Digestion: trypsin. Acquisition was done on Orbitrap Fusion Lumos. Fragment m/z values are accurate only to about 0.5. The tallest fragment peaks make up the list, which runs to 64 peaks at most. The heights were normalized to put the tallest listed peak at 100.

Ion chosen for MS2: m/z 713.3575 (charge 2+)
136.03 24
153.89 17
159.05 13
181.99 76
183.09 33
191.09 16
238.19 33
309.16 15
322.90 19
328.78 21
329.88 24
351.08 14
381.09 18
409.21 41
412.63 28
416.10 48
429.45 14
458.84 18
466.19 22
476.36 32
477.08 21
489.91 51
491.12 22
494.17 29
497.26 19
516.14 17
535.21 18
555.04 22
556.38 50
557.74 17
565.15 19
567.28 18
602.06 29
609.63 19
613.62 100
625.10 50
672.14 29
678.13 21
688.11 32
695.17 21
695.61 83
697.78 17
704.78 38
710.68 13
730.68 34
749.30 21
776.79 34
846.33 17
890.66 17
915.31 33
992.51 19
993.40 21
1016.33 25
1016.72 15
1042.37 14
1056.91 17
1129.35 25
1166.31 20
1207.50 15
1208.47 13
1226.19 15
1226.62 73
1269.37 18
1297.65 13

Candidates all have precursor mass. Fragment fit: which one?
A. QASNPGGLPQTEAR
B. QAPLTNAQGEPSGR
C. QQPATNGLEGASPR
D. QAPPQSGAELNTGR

B
Matched b and y fragment ions: 5 for A, 11 for B, 2 for C and 8 for D.

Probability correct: 99%
Assigned peaks:
  416.10 y4
  602.06 y6
  915.31 y9
  1016.33 y10
  1129.35 y11
  565.15 y11(2+)
  1226.62 y12
  613.62 y12(2+)
  1297.65 y13
  625.10 b6
  181.99 b2-H2O
  494.17 b5-NH3
  678.13 b7-H2O
  993.40 b10-NH3